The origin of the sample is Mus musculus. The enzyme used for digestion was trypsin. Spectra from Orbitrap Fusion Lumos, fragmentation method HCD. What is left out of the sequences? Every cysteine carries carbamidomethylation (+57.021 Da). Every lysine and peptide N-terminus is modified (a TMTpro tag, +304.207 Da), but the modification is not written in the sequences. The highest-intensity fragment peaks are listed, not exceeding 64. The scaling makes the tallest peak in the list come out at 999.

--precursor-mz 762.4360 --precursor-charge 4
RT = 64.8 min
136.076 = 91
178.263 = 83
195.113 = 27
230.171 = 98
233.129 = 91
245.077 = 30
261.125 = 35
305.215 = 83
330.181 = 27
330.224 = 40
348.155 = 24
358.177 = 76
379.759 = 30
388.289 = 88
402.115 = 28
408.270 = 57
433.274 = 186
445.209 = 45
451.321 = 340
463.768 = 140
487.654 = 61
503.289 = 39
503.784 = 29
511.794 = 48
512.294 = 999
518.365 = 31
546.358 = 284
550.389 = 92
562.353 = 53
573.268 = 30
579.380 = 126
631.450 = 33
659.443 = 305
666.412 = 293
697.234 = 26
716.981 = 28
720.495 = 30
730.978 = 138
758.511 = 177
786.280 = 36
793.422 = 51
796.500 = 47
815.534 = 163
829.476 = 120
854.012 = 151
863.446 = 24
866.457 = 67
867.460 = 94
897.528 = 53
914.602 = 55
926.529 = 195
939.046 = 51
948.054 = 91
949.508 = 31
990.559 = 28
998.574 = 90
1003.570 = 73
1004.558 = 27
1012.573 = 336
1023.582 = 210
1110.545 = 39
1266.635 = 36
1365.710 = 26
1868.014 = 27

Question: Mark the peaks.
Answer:
512.294	y6++
451.321	y1
1012.573	b13++
659.443	b3
666.412	y3
546.358	b2
1023.582	y6
926.529	y5
433.274	b1
758.511	b4
815.534	b5
854.012	b10++
463.768	y5++
730.978	b8++
579.380	y2
829.476	y4
948.054	b12++
136.076	immonium Y
233.129	internal PY-CO
305.215	cleaved tag
358.177	internal PPY
1003.570	b13-H2O++
914.602	b6
562.353	y2-NH3
897.528	b11++
939.046	b12-H2O++
793.422	internal NKMD
796.500	b9++
445.209	internal PPYS
503.289	y6-H2O++
261.125	internal PY
631.450	a3
518.365	a2
573.268	internal PPYSQ
503.784	y6-NH3++
195.113	internal PP
348.155	internal PYS

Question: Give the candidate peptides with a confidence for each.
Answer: {"QLIVGVNKMDSTEPPYSQK": "near certain, 99%"}

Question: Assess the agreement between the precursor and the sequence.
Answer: The deviation from the calculated m/z of 762.4320 is +5.2 ppm.

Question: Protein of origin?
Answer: Elongation factor 1-alpha 1 (Eef1a1, P10126), residues 147 to 165.

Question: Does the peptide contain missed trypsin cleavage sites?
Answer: The number of missed sites is 1: after K8.

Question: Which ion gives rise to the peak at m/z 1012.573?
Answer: m/z 1012.573 is assigned as b13++, that is, the first 13 residues (QLIVGVNKMDSTE), charge 2+.